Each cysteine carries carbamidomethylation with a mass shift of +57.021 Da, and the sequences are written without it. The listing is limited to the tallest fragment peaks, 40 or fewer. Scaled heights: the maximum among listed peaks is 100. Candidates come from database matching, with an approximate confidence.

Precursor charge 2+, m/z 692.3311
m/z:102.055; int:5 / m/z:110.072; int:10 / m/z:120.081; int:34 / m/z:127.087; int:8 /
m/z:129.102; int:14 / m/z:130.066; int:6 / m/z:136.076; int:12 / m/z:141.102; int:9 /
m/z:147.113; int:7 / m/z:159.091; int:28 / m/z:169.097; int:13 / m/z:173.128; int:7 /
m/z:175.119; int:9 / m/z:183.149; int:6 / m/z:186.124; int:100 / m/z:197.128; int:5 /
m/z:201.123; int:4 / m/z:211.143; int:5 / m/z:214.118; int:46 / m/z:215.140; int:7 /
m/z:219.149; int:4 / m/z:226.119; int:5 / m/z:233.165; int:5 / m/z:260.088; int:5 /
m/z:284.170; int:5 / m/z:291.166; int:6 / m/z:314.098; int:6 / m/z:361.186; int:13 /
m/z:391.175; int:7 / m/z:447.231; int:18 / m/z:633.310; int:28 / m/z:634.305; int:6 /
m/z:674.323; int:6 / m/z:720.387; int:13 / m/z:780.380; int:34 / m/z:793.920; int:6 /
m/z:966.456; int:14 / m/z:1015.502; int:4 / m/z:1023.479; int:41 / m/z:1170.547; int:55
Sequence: NVFGWFWSANR
Reliability: 0.99
Chemical formula: C67H86N18O15 | Calculated monoisotopic mass: 1382.6520 Da | Precursor mass error: -3.1 ppm | Bonds covered: 7 of 10 | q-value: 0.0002 | From protein: C-type lectin domain-containing protein (PSYICH_LOCUS6052, A0A9P0CS67) | Position in protein: 134-144 | Species: Psylliodes chrysocephalus
Assignments:
120.081 → immonium F
159.091 → immonium W
175.119 → y1+
186.124 → a2+
214.118 → b2+
361.186 → b3+
391.175 → int. FGW
447.231 → y4+
633.310 → y5+
780.380 → y6+
966.456 → y7+
1023.479 → y8+
1170.547 → y9+

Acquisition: Derived from Psylliodes chrysocephalus. The sample: material: whole body, adult females (pool of 4). Digestion protease: trypsin. Instrument: Q Exactive (fragmentation by HCD).